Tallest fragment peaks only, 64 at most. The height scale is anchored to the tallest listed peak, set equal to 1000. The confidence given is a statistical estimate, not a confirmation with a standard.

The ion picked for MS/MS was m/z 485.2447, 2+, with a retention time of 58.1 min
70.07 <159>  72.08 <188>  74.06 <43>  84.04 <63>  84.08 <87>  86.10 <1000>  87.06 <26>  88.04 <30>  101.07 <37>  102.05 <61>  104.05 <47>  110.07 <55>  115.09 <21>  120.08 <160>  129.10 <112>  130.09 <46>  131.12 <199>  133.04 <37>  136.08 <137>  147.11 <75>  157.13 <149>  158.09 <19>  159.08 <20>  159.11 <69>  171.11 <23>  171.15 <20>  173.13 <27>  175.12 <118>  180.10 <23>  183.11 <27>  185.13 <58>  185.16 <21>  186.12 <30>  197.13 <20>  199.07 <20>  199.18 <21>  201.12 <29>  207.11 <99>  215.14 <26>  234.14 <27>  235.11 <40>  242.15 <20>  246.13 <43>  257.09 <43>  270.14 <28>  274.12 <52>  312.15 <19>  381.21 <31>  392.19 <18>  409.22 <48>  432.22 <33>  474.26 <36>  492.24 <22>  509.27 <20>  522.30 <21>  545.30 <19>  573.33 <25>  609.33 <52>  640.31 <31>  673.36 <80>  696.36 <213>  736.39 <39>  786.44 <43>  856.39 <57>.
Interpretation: LC[+57.0215]SSLFSR
Assignment confidence: 99%
Molecular formula: C41H68N12O13S | Mass error: -0.1 ppm | Matched intensity: 46% | Bond coverage: 6 of 7 | Organism: Sparus aurata | Observed mass: 968.475 Da
Ion assignments: 175.12 y1, 409.22 y3, 522.30 y4, 609.33 y5, 696.36 y6, 856.39 y7, 274.12 b2, 158.09 y1-NH3, 392.19 y3-NH3, 246.13 a2, 173.13 int SL-CO, 183.11 int SL-H2O, 201.12 int SL, 207.11 int FS-CO, 235.11 int FS, 86.10 imm. L/I, 120.08 imm. F, 133.04 imm. C(cam)
Apparently also in the isolation window: AIIGALGAER [z=2] - 185.13 b2, 432.22 y4, 545.30 y5, 673.36 y7, 786.44 y8

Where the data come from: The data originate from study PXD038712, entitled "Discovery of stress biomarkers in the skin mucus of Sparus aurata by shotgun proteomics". Biological source: Sparus aurata. Enzyme used for proteolysis: trypsin. Note that the instrument was Q Exactive.